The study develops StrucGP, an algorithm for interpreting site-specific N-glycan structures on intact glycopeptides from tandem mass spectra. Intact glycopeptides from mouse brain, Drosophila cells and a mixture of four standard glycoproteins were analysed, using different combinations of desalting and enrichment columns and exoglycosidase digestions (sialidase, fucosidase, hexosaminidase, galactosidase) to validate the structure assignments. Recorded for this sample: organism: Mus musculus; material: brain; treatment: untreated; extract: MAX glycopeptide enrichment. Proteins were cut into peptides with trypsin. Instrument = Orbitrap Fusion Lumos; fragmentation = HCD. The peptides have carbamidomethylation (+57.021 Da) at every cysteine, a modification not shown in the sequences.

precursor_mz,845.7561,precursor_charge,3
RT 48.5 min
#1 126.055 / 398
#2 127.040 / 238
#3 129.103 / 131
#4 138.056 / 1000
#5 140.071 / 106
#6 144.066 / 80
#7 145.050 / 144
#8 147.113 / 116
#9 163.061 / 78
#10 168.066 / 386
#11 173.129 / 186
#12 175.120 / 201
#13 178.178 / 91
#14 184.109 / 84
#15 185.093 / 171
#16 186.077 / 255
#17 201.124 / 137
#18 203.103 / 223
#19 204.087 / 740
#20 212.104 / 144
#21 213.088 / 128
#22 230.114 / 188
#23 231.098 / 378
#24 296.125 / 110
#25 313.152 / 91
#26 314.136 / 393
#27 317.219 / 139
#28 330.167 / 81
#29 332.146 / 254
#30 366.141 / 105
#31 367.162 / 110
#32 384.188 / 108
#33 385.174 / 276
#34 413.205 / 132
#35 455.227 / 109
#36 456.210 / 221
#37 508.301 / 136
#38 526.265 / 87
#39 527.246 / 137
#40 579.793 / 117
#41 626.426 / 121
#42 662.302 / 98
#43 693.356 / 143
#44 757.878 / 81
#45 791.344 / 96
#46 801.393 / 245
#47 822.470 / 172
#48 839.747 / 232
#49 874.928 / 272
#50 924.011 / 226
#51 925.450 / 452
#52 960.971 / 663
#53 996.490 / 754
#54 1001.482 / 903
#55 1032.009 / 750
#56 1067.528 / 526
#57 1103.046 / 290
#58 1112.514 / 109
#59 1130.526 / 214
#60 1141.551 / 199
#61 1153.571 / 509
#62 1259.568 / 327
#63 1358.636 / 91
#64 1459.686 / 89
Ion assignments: {"y1": 175.120, "y15^2+": 579.793, "y17^2+": 693.356, "y18^2+": 757.878, "y19^2+": 801.393, "y20^2+": 874.928, "y21^2+": 925.450, "y22^2+": 960.971, "y23^2+": 996.490, "y24^2+": 1032.009, "y25^2+": 1067.528, "y26^2+": 1103.046, "y27^2+": 1153.571, "b2": 230.114, "y15-NH3": 1141.551, "b2-H2O": 212.104, "b2-NH3": 213.088, "b3-H2O": 313.152, "b3-NH3": 314.136, "b4-H2O": 384.188, "b4-NH3": 385.174, "b5-H2O": 455.227, "b5-NH3": 456.210, "b6-H2O": 526.265, "b6-NH3": 527.246, "p-H2O^3+": 839.747, "internal TT-H2O": 185.093, "internal TT": 203.103}
Peptide call: QTTAAAAATFSEQVGGGSGGAGRGGAAAR
ID confidence: high
Mods: none | Formula: C102H167N37O39 | Monoisotopic mass: 2534.2222 Da | Error: +9.6 ppm | Backbone bonds with an ion: 13 of 28 | Stretches of unproven order: Q1-T2, Q13-V14, G15-A28
Likely co-fragmented peptide: TETVEEPLEEDEAAK/2 at m/z 845.39, with y1 147.113, b2 231.098, b3 332.146, y6 662.302, y7 791.344, y9 1001.482, y10 1130.526, y11 1259.568, y12 1358.636, y13 1459.686